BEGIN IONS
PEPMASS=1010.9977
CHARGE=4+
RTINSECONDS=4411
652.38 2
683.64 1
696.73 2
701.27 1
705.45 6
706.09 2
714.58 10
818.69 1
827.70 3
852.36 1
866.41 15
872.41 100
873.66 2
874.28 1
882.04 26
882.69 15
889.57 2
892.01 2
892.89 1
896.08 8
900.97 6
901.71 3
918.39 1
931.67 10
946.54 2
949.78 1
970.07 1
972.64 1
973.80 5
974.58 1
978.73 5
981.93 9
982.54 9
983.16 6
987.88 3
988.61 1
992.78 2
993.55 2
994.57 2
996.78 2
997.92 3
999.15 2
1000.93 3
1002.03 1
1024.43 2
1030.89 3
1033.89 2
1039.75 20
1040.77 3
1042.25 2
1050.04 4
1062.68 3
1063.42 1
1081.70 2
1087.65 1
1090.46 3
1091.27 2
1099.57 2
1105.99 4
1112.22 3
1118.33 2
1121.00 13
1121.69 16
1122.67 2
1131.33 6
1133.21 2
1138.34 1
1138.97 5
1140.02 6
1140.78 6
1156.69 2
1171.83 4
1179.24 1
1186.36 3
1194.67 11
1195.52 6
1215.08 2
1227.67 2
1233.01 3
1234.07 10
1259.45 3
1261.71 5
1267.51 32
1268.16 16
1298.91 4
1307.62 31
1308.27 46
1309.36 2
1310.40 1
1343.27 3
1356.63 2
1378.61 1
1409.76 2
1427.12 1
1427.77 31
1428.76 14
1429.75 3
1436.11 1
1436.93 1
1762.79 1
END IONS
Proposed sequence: LQTGEVVESVKDAAPEFYDTVPTTGYFYSGANTEVKK
Certainty: 0.99
Competing matches: none found
PTMs: none
Molecular formula: C182H274N42O62
Calculated mass: 4039.9579 Da
Mass error: +0.9 ppm
Explained intensity: 53%
Backbone bonds with an ion: 10 of 36
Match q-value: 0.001
Order taken from the database: L1-Q2, G4-A13, P15-E16, P22-K37
Fragment annotation: y23(3+) at 872.41; y35(3+) at 1267.51; y23(2+) at 1307.62; b14 at 1427.77; y16(2+) at 882.04; y19(2+) at 1039.75; b14 iso1 at 1428.76; y20(2+) at 1121.00; y21(2+) at 1194.67; y17(2+) at 931.67; y34(3+) at 1234.07; b14(2+) at 714.58; y18(2+) at 981.93; y24(3+) at 896.08; b17(2+) at 900.97; b21(2+) at 1140.02; b20(2+) at 1090.46; y24(2+) at 1343.27; b13 at 1356.63

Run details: The sample analysed here came from Magallana gigas. Conditions of this sample: material: gill mitochondria. Digestion enzyme: trypsin. Fragmentation was done with CID. Fragment masses are of low resolution, good to about 0.5 m/z.